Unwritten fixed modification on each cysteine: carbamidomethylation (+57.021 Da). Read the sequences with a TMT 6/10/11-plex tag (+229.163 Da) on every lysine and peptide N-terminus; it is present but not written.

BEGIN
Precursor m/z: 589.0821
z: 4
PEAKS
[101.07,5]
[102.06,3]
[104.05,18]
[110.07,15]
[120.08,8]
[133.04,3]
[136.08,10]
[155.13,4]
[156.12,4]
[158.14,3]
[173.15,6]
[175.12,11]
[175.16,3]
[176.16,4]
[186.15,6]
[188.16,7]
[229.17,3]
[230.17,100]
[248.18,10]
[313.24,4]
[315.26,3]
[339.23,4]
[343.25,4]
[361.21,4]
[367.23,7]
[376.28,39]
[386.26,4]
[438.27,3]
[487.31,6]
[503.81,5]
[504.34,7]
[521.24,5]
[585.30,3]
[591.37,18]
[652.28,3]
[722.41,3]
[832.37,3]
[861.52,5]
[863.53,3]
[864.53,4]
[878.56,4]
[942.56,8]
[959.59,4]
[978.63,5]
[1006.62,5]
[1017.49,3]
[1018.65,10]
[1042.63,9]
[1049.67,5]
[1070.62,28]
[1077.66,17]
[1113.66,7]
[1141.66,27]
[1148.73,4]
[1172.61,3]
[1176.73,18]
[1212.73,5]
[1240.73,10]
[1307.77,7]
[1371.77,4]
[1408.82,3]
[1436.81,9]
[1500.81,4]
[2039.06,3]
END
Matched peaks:
376.28 → y1 +K
1018.65 → y5
361.21 → b1 +M
521.24 → b2 +C
652.28 → b3 +M
1172.61 → b5 +YK
104.05 → immonium M
133.04 → immonium C(cam)
136.08 → immonium Y
230.17 → tag ion
Top hit: MCMYKYPGMKK - very strong, 99%
Mods: only the fixed ones
Calculated monoisotopic mass: 2352.3002 Da
Precursor mass error: -0.4 ppm
Share of listed intensity explained: 35%
Backbone bonds with an ion: 6 of 10
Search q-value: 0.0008
Protein match: ATP-binding cassette sub-family E member 1 (ABCE1, P61221)
Location: 345-355
Neutral mass: 2352.299 Da

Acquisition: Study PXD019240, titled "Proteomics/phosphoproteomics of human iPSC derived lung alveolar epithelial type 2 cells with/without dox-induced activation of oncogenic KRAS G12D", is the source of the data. Organism of origin: Homo sapiens. Experimental condition: strain: iPSC line with NKX2-1 GFP and SFTPC tdTomato reporters; material: iPSC-derived alveolar epithelial type 2 cells; genotype: doxycycline-inducible KRAS G12D in AAVS1; extract: whole proteome; tmt mix: doxycycline vs vehicle. The peptides result from digestion with trypsin. The mass spectrometer was Q Exactive HF-X. Fragment peaks have been charge-reduced to 1+ wherever their charge could be determined.